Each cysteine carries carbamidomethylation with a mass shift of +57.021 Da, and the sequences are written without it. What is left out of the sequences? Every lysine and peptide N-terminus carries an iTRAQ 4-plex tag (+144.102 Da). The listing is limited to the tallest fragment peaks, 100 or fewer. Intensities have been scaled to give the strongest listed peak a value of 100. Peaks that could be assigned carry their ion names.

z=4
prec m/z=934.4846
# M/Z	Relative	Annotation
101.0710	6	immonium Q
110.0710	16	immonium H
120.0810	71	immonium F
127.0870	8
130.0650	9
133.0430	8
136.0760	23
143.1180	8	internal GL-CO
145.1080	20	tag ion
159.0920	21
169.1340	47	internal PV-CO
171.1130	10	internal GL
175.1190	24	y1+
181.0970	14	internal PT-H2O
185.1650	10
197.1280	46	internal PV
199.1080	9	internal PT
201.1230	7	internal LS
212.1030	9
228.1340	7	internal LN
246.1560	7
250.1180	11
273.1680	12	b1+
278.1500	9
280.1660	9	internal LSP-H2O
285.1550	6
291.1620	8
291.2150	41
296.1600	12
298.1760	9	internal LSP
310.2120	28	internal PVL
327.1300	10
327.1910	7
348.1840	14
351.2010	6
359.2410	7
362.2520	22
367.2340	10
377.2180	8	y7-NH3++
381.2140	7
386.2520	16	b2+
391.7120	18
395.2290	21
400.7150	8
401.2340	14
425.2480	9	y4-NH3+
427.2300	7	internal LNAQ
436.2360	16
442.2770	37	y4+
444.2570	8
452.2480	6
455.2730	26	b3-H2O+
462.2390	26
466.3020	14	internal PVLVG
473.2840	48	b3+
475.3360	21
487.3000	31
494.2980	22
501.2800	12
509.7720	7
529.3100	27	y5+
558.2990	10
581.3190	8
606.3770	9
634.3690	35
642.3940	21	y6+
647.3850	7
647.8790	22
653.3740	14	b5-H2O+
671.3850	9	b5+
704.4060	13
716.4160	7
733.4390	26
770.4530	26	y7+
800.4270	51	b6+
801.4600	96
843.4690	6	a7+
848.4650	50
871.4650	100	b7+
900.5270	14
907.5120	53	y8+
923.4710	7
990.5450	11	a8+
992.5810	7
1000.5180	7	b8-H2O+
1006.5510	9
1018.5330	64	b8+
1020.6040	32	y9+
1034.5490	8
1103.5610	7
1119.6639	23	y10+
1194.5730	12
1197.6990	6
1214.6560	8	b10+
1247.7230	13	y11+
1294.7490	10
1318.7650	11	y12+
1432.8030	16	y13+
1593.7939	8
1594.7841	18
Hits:
1) QLSPTEAFPVLVGDMDNSGSLNAQVIHQLSPGLR | 0.99
Chemical formula: C160[13C]3H264N45[15N]O52S
Matched intensity: 54%
Bonds covered: 19 of 33
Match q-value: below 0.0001
Protein match: Mitochondrial import receptor subunit TOM40 homolog (Tomm40, Q9QYA2)
Neutral mass: 3733.909 Da

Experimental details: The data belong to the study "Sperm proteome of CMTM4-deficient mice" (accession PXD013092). Taxonomy: Mus musculus. Sample conditions: material: sperm; itraq mix: Cmtm4 knockout and wild type. Digested with trypsin. MS instrument: Q Exactive.